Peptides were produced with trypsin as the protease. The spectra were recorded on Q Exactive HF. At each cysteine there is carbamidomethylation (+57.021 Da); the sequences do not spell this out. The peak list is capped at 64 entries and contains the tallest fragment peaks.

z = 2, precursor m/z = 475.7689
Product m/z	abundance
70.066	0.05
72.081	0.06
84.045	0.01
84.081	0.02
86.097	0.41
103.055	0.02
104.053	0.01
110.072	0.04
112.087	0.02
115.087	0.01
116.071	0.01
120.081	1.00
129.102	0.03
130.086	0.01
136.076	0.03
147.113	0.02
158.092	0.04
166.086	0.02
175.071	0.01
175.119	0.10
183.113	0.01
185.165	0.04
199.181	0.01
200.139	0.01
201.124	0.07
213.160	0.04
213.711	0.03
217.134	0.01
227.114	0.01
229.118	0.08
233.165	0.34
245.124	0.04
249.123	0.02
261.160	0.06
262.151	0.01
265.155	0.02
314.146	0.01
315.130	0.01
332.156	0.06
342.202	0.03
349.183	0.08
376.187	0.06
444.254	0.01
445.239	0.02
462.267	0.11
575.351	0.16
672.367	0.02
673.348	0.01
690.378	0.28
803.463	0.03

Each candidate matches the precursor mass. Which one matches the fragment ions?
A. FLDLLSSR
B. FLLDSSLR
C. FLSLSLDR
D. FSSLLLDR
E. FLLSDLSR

Answer: A, FLDLLSSR.

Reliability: 99%
Peak labels: 86.097 imm(L/I); 112.087 imm(R-NH3); 120.081 imm(F); 158.092 y1-NH3; 175.071 internal-SS; 175.119 y1; 183.113 internal-LS-H2O; 201.124 internal-LS; 229.118 internal-LD; 233.165 a2; 245.124 y2-NH3; 261.160 b2; 262.151 y2; 332.156 y3-NH3; 342.202 internal-LDL; 349.183 y3; 376.187 b3; 444.254 y4-H2O; 445.239 y4-NH3; 462.267 y4; 575.351 y5; 672.367 y6-H2O; 673.348 y6-NH3; 690.378 y6; 803.463 y7